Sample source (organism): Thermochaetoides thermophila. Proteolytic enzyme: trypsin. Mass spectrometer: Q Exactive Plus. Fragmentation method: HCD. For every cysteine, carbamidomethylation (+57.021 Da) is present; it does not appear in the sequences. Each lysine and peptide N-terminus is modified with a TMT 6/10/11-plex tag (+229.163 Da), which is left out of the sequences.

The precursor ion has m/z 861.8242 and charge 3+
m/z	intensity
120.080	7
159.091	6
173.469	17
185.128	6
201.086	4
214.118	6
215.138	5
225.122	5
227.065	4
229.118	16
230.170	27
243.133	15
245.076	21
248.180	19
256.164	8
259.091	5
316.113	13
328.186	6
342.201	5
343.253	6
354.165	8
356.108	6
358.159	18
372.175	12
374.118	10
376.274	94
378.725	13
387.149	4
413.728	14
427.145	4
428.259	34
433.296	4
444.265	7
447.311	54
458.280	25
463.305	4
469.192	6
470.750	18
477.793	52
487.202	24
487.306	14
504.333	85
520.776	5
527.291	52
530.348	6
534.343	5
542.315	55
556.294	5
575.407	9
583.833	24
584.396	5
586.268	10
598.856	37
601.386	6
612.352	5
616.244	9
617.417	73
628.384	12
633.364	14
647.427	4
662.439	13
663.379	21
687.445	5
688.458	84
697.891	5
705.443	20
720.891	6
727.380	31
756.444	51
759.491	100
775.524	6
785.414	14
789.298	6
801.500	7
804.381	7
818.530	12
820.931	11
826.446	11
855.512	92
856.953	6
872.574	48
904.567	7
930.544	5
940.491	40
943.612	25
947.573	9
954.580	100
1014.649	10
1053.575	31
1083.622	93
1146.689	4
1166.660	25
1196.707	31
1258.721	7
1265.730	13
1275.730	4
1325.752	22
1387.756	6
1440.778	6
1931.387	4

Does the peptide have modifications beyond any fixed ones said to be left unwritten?
Modified: yes (deamidation on N2).

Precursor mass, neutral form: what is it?
2582.451 Da [(m/z − 1.00728) × 3].

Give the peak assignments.
- b7+, 954.580
- y5+, 759.491
- y1+, 376.274
- b8+, 1083.622
- b6+, 855.512
- y2+, 504.333
- y4+, 688.458
- y3+, 617.417
- b5+, 756.444
- y6+, 872.574
- b9+, 1196.707
- cleaved tag, 230.170
- y7+, 943.612
- b2+, 458.280
- internal ELED, 487.202
- b10+, 1325.752
- internal ED, 245.076
- internal LED, 358.159
- internal VE, 229.118
- internal EL, 243.133
- a3+, 487.306
- internal DEA, 316.113
- internal ELE, 372.175
- b4+, 628.384
- y8+, 1014.649
- internal EDE, 374.118
- internal AAL, 256.164
- internal ELE-H2O, 354.165
- y10+, 1258.721
- internal VVE, 328.186
- b1+, 343.253
- internal EDE-H2O, 356.108
- y11+, 1387.756
- b11+, 1440.778
- internal AL, 185.128
- internal VEL, 342.201
- internal EL-CO, 215.138
- internal EL-H2O, 225.122
- internal DEAA, 387.149
- internal EA, 201.086
- internal ED-H2O, 227.065

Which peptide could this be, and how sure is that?
LN[+0.9840]GLQVVELEDEAALAALQK
Est. probability: 0.99
Other contenders: none close

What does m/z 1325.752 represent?
The annotation at m/z 1325.752 is b10+, which stands for the first 10 residues (LNGLQVVELE), charge 1+.

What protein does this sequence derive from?
Putative pyridoxal phosphate binding protein (CTHT_0003130, G0RZJ0, Chaetomium thermophilum), residues 147 to 166.

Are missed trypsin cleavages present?
Count: 0.